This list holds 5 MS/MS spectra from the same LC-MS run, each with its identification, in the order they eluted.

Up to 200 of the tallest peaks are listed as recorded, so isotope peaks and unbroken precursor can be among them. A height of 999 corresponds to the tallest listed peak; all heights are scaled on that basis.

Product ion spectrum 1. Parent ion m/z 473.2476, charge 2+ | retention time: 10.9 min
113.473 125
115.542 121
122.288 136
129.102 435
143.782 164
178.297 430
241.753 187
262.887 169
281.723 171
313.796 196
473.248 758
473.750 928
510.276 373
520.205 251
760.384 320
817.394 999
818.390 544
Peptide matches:
* KGYSPTHR | 0.90
PTMs: none
Calculated mass: 944.4828 Da
Error: -2.3 ppm
Matched intensity: 47%
Matched peaks:
510.276	y4
760.384	y6
817.394	y7
473.248	parent²⁺
818.390	y7 13C

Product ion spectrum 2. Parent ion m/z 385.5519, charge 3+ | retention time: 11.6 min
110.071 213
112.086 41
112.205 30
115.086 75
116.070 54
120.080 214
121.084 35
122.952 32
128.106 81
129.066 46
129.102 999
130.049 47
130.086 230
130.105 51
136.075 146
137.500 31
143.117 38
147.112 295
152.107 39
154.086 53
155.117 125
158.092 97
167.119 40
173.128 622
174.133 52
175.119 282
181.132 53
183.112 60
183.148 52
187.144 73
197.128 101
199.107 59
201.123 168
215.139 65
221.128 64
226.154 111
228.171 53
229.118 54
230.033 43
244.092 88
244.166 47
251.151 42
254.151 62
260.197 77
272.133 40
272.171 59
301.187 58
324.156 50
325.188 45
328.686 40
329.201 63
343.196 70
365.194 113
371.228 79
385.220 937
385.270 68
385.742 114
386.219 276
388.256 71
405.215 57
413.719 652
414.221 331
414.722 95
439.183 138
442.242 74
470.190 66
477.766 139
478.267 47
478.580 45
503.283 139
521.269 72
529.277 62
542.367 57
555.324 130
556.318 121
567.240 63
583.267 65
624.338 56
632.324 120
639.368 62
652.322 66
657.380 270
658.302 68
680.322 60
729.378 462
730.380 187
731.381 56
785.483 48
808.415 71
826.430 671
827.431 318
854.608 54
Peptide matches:
* TVKPPEDQLK | 0.99
PTMs: none
Calculated mass: 1153.6343 Da
Error: -0.4 ppm
Matched intensity: 55%
Matched peaks:
147.112	y1
260.197	y2
388.256	y3
503.283	y4
632.324	y5
729.378	y6
365.194	y6²⁺
826.430	y7
413.719	y7²⁺
477.766	y8²⁺
201.123	b2
129.102	y1-H2O
130.086	y1-NH3
371.228	y3-NH3
808.415	y7-H2O
183.112	b2-H2O
173.128	a2
226.154	int. KP
228.171	int. VK
244.092	int. DQ
324.156	int. PPE
439.183	int. PPED
470.190	int. PEDQ
567.240	int. PPEDQ
680.322	int. PPEDQL
130.105	y1-H2O 13C
174.133	a2 13C
414.221	y7²⁺ 13C
414.722	y7²⁺ 13C2
478.267	y8²⁺ 13C
730.380	y6 13C
731.381	y6 13C2
827.431	y7 13C

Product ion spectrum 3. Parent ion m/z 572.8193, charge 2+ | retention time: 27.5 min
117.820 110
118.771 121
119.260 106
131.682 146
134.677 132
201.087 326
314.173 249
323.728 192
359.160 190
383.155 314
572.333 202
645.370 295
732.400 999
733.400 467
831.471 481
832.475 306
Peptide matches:
* EALVSSGVLNR | 0.90
PTMs: none
Calculated mass: 1143.6248 Da
Error: -0.6 ppm
Matched intensity: 67%
Matched peaks:
645.370	y6
732.400	y7
831.471	y8
201.087	b2
314.173	b3
733.400	y7 13C
832.475	y8 13C

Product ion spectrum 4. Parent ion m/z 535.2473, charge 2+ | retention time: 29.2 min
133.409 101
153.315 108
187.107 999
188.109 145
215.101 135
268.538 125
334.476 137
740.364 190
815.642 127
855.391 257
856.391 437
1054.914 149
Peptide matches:
* DVDTIFECK | 0.90
PTMs: none
Calculated mass: 1068.4798 Da
Error: +0.3 ppm
Matched intensity: 59%
Matched peaks:
740.364	y6
855.391	y7
215.101	b2
187.107	a2
188.109	a2 13C

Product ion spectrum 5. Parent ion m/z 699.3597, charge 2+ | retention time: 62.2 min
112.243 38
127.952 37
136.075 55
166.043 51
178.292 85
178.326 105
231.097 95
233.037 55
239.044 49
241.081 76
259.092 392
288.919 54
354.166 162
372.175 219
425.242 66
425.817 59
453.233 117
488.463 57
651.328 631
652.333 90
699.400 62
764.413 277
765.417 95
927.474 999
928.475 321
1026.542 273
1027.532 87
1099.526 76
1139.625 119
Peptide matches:
* EEIVYLPCIYR | 0.99
PTMs: none
Calculated mass: 1396.7061 Da
Error: -0.9 ppm
Matched intensity: 82%
Matched peaks:
651.328	y5
764.413	y6
927.474	y7
1026.542	y8
1139.625	y9
259.092	b2
372.175	b3
241.081	b2-H2O
354.166	b3-H2O
453.233	b4-H2O
231.097	a2
136.075	Y immonium
652.333	y5 13C
765.417	y6 13C
928.475	y7 13C

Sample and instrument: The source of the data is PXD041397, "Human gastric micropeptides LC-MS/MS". Sample origin: Homo sapiens. Noncanonical micropeptides were sought in human gastric tissues and cell lines using ultrafiltration-based LC-MS/MS. Normal and gastric cancer tissues, plus cell lines, were fractionated by molecular weight cutoff. The peptides result from digestion with trypsin. Spectrometer: Orbitrap Fusion Lumos.